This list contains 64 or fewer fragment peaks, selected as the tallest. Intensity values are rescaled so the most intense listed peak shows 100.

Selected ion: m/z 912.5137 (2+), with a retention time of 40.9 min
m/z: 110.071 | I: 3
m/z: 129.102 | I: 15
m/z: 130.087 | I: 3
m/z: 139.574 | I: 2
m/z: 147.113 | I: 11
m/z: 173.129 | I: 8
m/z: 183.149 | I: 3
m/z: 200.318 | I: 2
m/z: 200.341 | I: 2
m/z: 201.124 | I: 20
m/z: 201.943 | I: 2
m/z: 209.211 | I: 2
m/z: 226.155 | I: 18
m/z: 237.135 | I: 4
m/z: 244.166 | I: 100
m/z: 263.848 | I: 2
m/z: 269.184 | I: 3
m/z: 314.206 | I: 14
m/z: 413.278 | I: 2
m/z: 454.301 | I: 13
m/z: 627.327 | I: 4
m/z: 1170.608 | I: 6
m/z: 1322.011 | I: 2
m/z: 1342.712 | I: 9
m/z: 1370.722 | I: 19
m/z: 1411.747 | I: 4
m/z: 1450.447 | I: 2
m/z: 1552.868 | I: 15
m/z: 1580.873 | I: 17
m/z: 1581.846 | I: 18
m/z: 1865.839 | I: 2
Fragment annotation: 129.102 (y1-H2O); 130.087 (y1-NH3); 147.113 (y1); 173.129 (a2); 201.124 (b2); 226.155 (y2-H2O); 244.166 (y2); 314.206 (b3); 413.278 (b4); 454.301 (y4); 627.327 (b11-H2O 2+); 1170.608 (b10); 1370.722 (b12); 1411.747 (y12); 1552.868 (a14); 1580.873 (b14)
Proposed peptides:
1. TVIVTQEQRDTVPIPK | 0.90
PTMs: none
Intensity explained: 83%
Protein: Phosphoenolpyruvate carboxykinase, cytosolic [GTP] (PCK1, P35558)
Species: Homo sapiens
Measured neutral mass: 1823.013 Da
Order not shown by the fragments: T1-V2, T5-D10, T11-V12, P13-I14

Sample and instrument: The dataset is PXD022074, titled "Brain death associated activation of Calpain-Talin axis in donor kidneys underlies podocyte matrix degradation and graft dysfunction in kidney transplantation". The specimen is from Homo sapiens. Conditions of this sample: run type: fraction series; material: kidney cortex biopsy, pooled; fraction: gel slice 11. Digest: trypsin. Data acquired on Q Exactive HF.